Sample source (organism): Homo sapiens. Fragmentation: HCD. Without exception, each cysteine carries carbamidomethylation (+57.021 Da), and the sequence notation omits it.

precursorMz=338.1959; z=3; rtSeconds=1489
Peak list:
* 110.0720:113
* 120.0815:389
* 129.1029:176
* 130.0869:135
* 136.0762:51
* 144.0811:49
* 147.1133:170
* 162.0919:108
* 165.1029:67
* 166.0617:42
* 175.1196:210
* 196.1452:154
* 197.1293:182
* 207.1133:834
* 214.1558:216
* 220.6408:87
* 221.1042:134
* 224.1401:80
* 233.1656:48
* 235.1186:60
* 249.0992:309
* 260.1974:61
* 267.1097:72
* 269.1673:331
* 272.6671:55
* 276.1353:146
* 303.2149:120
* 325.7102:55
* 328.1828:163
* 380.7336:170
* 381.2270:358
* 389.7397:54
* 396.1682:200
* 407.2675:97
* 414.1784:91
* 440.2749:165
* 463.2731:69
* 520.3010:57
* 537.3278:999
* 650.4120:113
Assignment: SFQLPHKR
Match probability: 99%
Elemental formula: C46H73N15O11
Calculated mass: 1011.5614 Da
Bonds covered: 7 of 7
Protein's organism: Homo sapiens
Residues the ladder does not order: none
Fragment ions:
m/z 110.07: Imm-H
m/z 120.08: Imm-F
m/z 175.12: y1
m/z 207.11: a2
m/z 220.64: y3++
m/z 235.12: internal PH
m/z 269.17: y4++
m/z 276.14: internal FQ
m/z 303.21: y2
m/z 325.71: y5++
m/z 381.23: y6-NH3++
m/z 389.74: y6++
m/z 440.27: y3
m/z 463.27: y7++
m/z 520.30: y4-NH3
m/z 537.33: y4
m/z 650.41: y5